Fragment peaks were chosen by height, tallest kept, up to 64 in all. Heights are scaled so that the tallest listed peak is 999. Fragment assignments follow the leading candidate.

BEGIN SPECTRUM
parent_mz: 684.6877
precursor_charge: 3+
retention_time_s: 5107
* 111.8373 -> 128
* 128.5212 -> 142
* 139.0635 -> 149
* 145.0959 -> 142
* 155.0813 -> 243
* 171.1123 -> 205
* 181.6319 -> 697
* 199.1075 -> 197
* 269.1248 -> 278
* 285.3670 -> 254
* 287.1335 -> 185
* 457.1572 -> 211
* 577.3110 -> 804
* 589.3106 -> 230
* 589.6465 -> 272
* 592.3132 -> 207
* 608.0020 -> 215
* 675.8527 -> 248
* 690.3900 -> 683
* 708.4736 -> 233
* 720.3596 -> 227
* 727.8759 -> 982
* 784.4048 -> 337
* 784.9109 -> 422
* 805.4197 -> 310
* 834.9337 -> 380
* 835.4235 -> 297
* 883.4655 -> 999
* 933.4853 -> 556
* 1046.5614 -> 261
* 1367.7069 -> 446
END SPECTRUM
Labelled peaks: {"y5": 577.31, "y6": 690.39, "y7": 805.42, "y8": 933.49, "y9": 1046.56, "y10 2+": 592.31, "y12": 1367.71, "y13 2+": 727.88, "y14 2+": 784.40, "y15 2+": 834.93, "y16 2+": 883.47, "y16 3+": 589.31, "b3": 287.13, "y12-NH3 2+": 675.85, "b2-H2O": 155.08, "b3-H2O": 269.12, "a2": 145.10, "int(PT-CO)": 171.11, "int(PT)": 199.11, "y16 3+ isotope": 589.65, "y14 2+ isotope": 784.91}
Peptide: ATNPTLSPSHLQDLPGFTR, 99%
Mods: none
Theoretical neutral mass: 2051.0436 Da
Mass error: -1.1 ppm
Explained intensity: 77%
Backbone bonds with an ion: 11 of 18

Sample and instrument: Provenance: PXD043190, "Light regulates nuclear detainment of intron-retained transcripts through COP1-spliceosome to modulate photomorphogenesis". Origin (species): Arabidopsis thaliana. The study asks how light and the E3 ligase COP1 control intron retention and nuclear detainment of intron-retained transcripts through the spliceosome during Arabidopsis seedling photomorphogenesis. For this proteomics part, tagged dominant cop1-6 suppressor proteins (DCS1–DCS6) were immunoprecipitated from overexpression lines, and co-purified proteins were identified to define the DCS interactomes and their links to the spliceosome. Sample details: genotype: DCS1 overexpression (YFP tag); treatment: immunoprecipitation bait DCS1 (YFP tag). Proteins were digested with trypsin. Acquired on Orbitrap Fusion with HCD.